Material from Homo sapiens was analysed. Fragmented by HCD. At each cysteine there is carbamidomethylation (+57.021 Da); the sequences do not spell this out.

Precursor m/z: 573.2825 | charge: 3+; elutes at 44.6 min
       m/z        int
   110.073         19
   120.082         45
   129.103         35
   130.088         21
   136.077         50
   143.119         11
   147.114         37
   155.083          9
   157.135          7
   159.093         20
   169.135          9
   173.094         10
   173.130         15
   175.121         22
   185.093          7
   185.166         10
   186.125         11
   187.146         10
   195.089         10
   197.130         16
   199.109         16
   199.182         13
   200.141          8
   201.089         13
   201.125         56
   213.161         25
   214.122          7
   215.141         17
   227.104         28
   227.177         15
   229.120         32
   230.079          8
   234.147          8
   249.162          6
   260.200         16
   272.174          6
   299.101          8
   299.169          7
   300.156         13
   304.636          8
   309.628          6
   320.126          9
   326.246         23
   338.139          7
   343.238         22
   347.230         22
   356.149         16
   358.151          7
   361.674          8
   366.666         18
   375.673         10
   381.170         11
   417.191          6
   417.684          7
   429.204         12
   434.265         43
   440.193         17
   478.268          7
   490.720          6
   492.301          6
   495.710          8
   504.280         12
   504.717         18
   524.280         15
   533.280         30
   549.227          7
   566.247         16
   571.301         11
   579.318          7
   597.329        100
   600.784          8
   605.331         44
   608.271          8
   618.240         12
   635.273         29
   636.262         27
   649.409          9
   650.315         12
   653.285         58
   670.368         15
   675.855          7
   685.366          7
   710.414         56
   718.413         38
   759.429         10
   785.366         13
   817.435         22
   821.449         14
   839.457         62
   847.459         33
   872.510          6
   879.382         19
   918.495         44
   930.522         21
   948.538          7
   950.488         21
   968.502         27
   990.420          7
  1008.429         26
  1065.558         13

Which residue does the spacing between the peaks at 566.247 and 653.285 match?
gap=87.038; residue=serine (S); residue mass=87.032

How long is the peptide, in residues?
15 residues in total.

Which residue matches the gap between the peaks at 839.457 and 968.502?
The gap amounts to 129.045; the matching residue is glutamate (E) at residue mass 129.043.

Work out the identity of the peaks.
imm(H) 110.073, y1-18 129.103, y1-17 130.088, imm(Y) 136.077, y1 147.114, imm(W) 159.093, internal SL-28 173.130, internal SP 185.093, internal GH 195.089, internal PE-28 199.109, internal SL 201.125, internal PE 227.104, y2 260.200, y5^2+ 299.169, internal YSS-18 320.126, internal YSS 338.139, y3 347.230, internal PEE 356.149, b7-18^2+ 366.666, b7^2+ 375.673, b3 381.170, y4 434.265, b8^2+ 440.193, b9-18^2+ 495.710, b9^2+ 504.717, y9-18^2+ 524.280, y9^2+ 533.280, b5-17 549.227, b5 566.247, y5-18 579.318, y5 597.329, b6-18 635.273, b6-17 636.262, b6 653.285, y6 710.414, y7-18 821.449, y7 839.457, b8 879.382, y8-18 950.488, y8 968.502, b9-18 990.420, b9 1008.429, y9 1065.558

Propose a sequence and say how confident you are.
1. WGHGQSPEELYSSLK (high)

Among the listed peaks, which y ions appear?
y1, y2, y3, y4, y5, y6, y7, y8 and y9.

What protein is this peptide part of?
tRNA (guanine(10)-N(2))-methyltransferase TRMT11 (TRMT11, Q7Z4G4), residues 77 to 91.

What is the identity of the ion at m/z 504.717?
m/z 504.717 is assigned as b9^2+, that is, the first 9 residues (WGHGQSPEE), charge 2+.

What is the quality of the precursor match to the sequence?
Using the theoretical m/z of 573.2775, one obtains an error of +8.7 ppm.